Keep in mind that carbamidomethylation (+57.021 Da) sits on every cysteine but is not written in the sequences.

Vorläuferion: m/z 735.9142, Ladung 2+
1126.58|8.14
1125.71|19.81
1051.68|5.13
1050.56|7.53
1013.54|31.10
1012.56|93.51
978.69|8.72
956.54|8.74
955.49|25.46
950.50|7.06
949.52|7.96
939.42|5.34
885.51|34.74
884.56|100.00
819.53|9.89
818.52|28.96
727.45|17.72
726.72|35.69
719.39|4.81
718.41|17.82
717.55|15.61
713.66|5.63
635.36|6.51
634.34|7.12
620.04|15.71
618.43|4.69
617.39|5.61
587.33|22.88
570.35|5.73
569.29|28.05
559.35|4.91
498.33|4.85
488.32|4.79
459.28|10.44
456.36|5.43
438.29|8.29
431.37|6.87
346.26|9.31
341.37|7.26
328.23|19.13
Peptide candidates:
1. MTILGAPAVEEVIK: very high, 99%
Modifications: none | Explained intensity: 73% | Backbone bonds with an ion: 6 of 13 | Residues whose order the peaks leave open: M1-T2, P7-V9, E10-K14
Annotated peaks: b3-H2O 328.23; y3-H2O 341.37; b3 346.26; a4 431.37; b4 459.28; b5-H2O 498.33; a6 559.35; b6-H2O 569.29; b6 587.33; y5 617.39; y12(2+) 620.04; parent-H2O(2+) 726.72; y8 884.56; y8 iso1 885.51; y9 955.49; y9 iso1 956.54; y10 1012.56; y10 iso1 1013.54; y11 1125.71; y11 iso1 1126.58

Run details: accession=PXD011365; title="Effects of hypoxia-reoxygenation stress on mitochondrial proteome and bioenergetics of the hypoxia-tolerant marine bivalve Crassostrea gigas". Organism: Magallana gigas. Sample details: material: gill mitochondria; extract: phosphoprotein-enriched mitochondrial proteins. The peptides come from proteins digested with trypsin. Note that fragmentation was by CID. Fragment tolerance: 0.5 m/z.